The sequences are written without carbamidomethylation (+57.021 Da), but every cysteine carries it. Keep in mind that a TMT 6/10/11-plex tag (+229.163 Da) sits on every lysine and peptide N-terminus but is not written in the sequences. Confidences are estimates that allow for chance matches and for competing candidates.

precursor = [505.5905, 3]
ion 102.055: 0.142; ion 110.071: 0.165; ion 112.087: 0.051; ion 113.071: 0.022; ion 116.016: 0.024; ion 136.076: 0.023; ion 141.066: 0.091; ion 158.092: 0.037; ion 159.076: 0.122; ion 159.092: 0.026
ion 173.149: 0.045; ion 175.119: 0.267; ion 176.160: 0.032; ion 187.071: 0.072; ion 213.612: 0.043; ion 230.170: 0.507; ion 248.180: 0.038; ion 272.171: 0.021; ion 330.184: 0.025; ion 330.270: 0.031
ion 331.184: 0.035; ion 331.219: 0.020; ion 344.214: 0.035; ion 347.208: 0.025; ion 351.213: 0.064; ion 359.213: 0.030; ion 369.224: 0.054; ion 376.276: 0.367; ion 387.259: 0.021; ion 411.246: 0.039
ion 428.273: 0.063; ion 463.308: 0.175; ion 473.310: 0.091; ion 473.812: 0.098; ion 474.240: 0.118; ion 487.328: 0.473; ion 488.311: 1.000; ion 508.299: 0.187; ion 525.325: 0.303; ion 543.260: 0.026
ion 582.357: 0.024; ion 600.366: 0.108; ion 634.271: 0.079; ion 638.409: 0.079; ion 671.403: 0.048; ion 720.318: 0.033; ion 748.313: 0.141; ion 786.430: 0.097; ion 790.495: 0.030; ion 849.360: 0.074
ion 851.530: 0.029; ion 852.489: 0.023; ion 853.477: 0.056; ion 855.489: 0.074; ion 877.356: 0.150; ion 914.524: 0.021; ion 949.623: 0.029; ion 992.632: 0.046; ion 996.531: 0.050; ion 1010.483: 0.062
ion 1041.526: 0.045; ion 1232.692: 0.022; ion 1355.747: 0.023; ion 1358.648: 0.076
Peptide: EDCNELPPRR 99%
Modifications: only the fixed ones
Formula: C59[13C]4H104N19[15N]O21S
Mass error: -0.9 ppm
Matched intensity: 38%
Bonds covered: 9 of 9
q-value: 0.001
Ions assigned:
ion 102.055: 0.142 [imm E]; ion 110.071: 0.165 [?]; ion 112.087: 0.051 [imm R-NH3]; ion 113.071: 0.022 [?]; ion 116.016: 0.024 [?]; ion 136.076: 0.023 [?]; ion 141.066: 0.091 [?]; ion 158.092: 0.037 [y1-NH3]; ion 159.076: 0.122 [?]; ion 159.092: 0.026 [?]
ion 173.149: 0.045 [?]; ion 175.119: 0.267 [y1]; ion 176.160: 0.032 [?]; ion 187.071: 0.072 [?]; ion 213.612: 0.043 [?]; ion 230.170: 0.507 [whole tag]; ion 248.180: 0.038 [?]; ion 272.171: 0.021 [?]; ion 330.184: 0.025 [?]; ion 330.270: 0.031 [?]
ion 331.184: 0.035 [?]; ion 331.219: 0.020 [y2]; ion 344.214: 0.035 [?]; ion 347.208: 0.025 [?]; ion 351.213: 0.064 [PPR internal]; ion 359.213: 0.030 [b1]; ion 369.224: 0.054 [?]; ion 376.276: 0.367 [?]; ion 387.259: 0.021 [?]; ion 411.246: 0.039 [y3-NH3]
ion 428.273: 0.063 [y3]; ion 463.308: 0.175 [?]; ion 473.310: 0.091 [?]; ion 473.812: 0.098 [?]; ion 474.240: 0.118 [b2]; ion 487.328: 0.473 [?]; ion 488.311: 1.000 [?]; ion 508.299: 0.187 [y4-NH3]; ion 525.325: 0.303 [y4]; ion 543.260: 0.026 [?]
ion 582.357: 0.024 [?]; ion 600.366: 0.108 [?]; ion 634.271: 0.079 [b3]; ion 638.409: 0.079 [y5]; ion 671.403: 0.048 [?]; ion 720.318: 0.033 [a4]; ion 748.313: 0.141 [b4]; ion 786.430: 0.097 [?]; ion 790.495: 0.030 [?]; ion 849.360: 0.074 [a5]
ion 851.530: 0.029 [?]; ion 852.489: 0.023 [?]; ion 853.477: 0.056 [?]; ion 855.489: 0.074 [?]; ion 877.356: 0.150 [b5]; ion 914.524: 0.021 [?]; ion 949.623: 0.029 [?]; ion 992.632: 0.046 [?]; ion 996.531: 0.050 [?]; ion 1010.483: 0.062 [?]
ion 1041.526: 0.045 [y8]; ion 1232.692: 0.022 [?]; ion 1355.747: 0.023 [?]; ion 1358.648: 0.076 [?]

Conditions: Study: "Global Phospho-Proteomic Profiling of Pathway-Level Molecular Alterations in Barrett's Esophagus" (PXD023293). Sampled organism(s): Homo sapiens. The enzyme used for digestion was trypsin. MS used: Q Exactive HF-X. Charge deconvolution was applied to those fragments whose charge was readable.